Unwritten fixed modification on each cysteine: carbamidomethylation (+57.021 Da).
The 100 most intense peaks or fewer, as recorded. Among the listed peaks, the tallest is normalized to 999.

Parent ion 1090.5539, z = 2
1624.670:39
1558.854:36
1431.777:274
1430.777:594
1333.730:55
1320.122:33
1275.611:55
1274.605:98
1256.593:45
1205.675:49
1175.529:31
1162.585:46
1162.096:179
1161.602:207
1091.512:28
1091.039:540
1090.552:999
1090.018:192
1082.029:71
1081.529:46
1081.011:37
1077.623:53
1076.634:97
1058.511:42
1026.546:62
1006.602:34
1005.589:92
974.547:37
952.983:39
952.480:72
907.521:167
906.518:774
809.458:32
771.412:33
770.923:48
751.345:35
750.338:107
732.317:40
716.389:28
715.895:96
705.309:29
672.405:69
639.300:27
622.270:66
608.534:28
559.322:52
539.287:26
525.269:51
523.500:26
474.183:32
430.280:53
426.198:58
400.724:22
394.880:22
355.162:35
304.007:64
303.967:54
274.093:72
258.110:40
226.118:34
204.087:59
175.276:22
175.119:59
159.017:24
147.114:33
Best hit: LYSEEQPQEAVPHLEAALR
Confidence in the match: 0.99
PTMs: none
Mass error: +1.1 ppm
Intensity explained: 69%
Bond coverage: 13 of 18
Protein: procollagen-proline 3-dioxygenase (P3H1, A4FUY3)
Location: 215-233
Marked peaks: 175.119 y_1, 430.280 y_4, 559.322 y_5, 672.405 y_6, 809.458 y_7, 906.518 y_8, 1005.589 y_9, 1076.634 y_10, 1205.675 y_11, 1333.730 y_12, 1430.777 y_13, 715.895 y_13^2, 1558.854 y_14, 952.480 y_17^2, 622.270 b_5, 750.338 b_6, 1175.529 b_10, 1274.605 b_11, 770.923 y_14-H2O^2, 771.412 y_14-NH3^2, 732.317 b_6-H2O, 1256.593 b_11-H2O, 1081.529 prec-H2O^2, 1082.029 prec-NH3^2, 1090.552 prec^2, 226.118 int. QP, 258.110 int. EQ, 355.162 int. EQP, 426.198 int. PQEA, 474.183 int. SEEQ, 525.269 int. PQEAV, 751.345 b_6+i, 907.521 y_8+i, 952.983 y_17^2+i, 1275.611 b_11+i, 1431.777 y_13+i

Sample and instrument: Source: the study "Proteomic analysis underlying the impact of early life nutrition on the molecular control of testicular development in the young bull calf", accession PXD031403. Species of origin: Bos taurus. Protease for the digest: trypsin. MS2 spectra: HCD, acquired on Q Exactive.